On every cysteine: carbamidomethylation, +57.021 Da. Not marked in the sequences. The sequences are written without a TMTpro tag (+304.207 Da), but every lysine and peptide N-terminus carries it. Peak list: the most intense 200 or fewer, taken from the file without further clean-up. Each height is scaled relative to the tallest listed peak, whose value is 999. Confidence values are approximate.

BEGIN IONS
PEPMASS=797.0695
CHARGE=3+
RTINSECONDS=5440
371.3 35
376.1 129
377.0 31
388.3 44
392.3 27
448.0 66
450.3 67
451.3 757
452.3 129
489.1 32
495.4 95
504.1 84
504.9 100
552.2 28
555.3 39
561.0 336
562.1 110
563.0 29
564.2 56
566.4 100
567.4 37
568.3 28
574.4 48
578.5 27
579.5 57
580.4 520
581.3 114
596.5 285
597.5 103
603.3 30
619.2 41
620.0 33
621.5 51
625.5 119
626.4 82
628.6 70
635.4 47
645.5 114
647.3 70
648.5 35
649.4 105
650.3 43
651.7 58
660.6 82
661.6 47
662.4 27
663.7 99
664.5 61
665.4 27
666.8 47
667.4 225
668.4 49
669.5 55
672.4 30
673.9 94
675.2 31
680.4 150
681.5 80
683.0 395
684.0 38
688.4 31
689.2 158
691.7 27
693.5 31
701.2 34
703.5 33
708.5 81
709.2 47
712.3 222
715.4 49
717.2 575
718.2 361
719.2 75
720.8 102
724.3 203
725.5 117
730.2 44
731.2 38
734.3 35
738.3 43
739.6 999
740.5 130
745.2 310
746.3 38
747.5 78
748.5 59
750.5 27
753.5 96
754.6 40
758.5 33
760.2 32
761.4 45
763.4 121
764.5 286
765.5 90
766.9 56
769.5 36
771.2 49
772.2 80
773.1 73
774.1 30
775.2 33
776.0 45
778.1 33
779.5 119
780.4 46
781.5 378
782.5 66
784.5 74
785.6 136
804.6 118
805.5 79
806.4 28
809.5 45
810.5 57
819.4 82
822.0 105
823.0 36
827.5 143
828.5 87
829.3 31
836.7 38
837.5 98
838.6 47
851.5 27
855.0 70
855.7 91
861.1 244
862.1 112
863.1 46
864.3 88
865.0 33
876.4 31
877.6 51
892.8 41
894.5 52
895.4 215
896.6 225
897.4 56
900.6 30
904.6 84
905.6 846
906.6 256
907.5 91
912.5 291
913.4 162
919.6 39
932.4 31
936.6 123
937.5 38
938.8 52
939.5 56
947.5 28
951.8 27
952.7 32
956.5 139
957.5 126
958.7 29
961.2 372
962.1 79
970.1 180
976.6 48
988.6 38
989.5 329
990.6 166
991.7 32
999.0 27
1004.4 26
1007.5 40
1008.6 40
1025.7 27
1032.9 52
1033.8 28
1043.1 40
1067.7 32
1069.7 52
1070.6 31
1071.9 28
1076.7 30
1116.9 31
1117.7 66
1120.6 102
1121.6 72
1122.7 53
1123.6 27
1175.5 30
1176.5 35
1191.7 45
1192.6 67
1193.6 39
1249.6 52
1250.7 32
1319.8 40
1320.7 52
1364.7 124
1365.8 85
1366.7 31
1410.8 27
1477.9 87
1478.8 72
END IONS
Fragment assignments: 392.3 -> b1, 451.3 -> y1, 452.3 -> y1+i, 555.3 -> b2, 561.0 -> b7^2, 580.4 -> y2, 581.3 -> y2+i, 625.5 -> b8^2, 649.4 -> y3-18, 650.3 -> y3-18+i, 667.4 -> y3, 668.4 -> y3+i, 673.9 -> b9-18^2, 683.0 -> b9^2, 739.6 -> b10^2, 763.4 -> y4-18, 764.5 -> y4-17, 765.5 -> y4-17+i, 781.5 -> y4, 782.5 -> y4+i, 819.4 -> b4, 876.4 -> b5, 895.4 -> y5-17, 896.6 -> b13-18^2, 905.6 -> b13^2, 912.5 -> y5, 913.4 -> y5+i, 961.2 -> b14-18^2, 970.1 -> b14^2, 989.5 -> b6, 990.6 -> b6+i, 1120.6 -> b7, 1121.6 -> b7+i, 1249.6 -> b8, 1250.7 -> b8+i, 1364.7 -> b9, 1365.8 -> b9+i, 1477.9 -> b10, 1478.8 -> b10+i
Candidates:
#1 SYYTGIMEDIMNSEK [0.99]
Monoisotopic mass: 2388.1838 Da; Intensity explained: 43%; Bond coverage: 13 of 14; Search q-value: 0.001; Order taken from the database: Y3-T4

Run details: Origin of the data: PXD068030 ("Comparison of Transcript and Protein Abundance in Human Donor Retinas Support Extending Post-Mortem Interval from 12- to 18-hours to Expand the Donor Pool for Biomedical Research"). Sample source (organism): Homo sapiens. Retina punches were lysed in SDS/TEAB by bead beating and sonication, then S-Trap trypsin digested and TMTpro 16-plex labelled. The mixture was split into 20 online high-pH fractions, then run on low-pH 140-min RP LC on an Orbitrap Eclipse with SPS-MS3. Sample details: material: retina (macular punch inferior to fovea); mixed in multiplex: post-mortem interval 12 h and 18 h, 7 donors; fraction: high pH fraction 29% acetonitrile. The enzyme used for digestion was trypsin. The instrument was Orbitrap Eclipse, and the fragmentation method was CID. Fragments were measured at unit resolution, so match them within 0.5 m/z.